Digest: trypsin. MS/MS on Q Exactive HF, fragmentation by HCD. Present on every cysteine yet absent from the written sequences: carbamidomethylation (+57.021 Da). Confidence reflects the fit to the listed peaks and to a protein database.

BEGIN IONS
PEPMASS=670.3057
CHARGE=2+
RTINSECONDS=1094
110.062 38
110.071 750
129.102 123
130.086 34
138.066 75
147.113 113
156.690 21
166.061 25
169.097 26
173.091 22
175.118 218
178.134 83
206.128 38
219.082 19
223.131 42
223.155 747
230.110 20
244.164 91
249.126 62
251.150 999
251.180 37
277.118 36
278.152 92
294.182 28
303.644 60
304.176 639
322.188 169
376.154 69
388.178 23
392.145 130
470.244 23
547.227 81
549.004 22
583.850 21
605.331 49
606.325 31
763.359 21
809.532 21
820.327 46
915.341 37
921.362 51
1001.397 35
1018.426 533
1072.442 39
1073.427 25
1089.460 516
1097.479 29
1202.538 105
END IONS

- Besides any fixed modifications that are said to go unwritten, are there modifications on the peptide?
  The answer is no.

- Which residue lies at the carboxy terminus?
  Arginine [R].

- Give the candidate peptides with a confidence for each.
  HLAPTGSECPDR
Confidence: high, 99%

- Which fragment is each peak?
  251.150 -> b2, 110.071 -> imm. H, 223.155 -> a2, 304.176 -> b3-H2O, 1018.426 -> y9, 1089.460 -> y10, 175.118 -> y1, 322.188 -> b3, 1202.538 -> y11, 547.227 -> y4, 921.362 -> y8, 820.327 -> y7, 1072.442 -> y10-NH3, 1001.397 -> y9-NH3, 169.097 -> int AP

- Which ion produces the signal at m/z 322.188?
  That peak, m/z 322.188, is b3: the first 3 residues (HLA), charge 1+.

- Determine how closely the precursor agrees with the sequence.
  Calculated m/z: 670.3066; error: -1.3 ppm.

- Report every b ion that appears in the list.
  b2 and b3.

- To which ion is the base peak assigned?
  m/z 251.150: b2, the first 2 residues (HL), charge 1+.